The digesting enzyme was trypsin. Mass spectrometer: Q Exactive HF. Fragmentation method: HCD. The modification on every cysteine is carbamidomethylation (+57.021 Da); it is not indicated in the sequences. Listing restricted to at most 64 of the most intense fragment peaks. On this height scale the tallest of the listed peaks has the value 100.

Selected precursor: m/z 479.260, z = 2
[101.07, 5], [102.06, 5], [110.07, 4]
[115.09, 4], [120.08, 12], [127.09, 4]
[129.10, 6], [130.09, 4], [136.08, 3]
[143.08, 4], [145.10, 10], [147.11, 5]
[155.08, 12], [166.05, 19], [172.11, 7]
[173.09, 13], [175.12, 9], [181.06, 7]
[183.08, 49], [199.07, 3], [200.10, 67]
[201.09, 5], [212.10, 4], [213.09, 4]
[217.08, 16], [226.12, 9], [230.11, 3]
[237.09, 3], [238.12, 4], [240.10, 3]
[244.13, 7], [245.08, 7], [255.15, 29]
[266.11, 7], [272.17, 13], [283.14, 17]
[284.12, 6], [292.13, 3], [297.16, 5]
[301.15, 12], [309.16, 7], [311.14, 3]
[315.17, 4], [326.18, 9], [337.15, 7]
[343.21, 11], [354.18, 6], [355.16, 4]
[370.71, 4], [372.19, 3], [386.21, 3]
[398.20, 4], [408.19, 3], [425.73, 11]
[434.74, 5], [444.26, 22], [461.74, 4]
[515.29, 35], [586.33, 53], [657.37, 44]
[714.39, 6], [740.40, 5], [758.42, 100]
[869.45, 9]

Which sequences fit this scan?
AQTAAATAPR
Certainty: almost certain

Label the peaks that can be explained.
imm Q 101.07 | internal AA-CO 115.09 | internal AA 143.08 | internal TA-CO 145.10 | internal TA-H2O 155.08 | a2 172.11 | internal TA 173.09 | y1 175.12 | b2-NH3 183.08 | b2 200.10 | internal QT-H2O 212.10 | internal TAA-H2O 226.12 | internal QT 230.11 | internal TAA 244.13 | y2-NH3 255.15 | y2 272.17 | b3-H2O 283.14 | b3-NH3 284.12 | b3 301.15 | internal TAAA 315.17 | y3-NH3 326.18 | y3 343.21 | b4-H2O 354.18 | b4-NH3 355.16 | y8-H2O++ 370.71 | b4 372.19 | y9-H2O++ 434.74 | y4 444.26 | y5 515.29 | y6 586.33 | y7 657.37 | y8-H2O 740.40 | y8 758.42 | y9-NH3 869.45

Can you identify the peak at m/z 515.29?
The annotation at m/z 515.29 is y5, which stands for the last 5 residues (ATAPR), charge 1+.

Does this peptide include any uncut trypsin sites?
No missed sites.

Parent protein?
Succinate dehydrogenase [ubiquinone] iron-sulfur subunit, mitochondrial (SDHB, P21912), residues 29 to 38.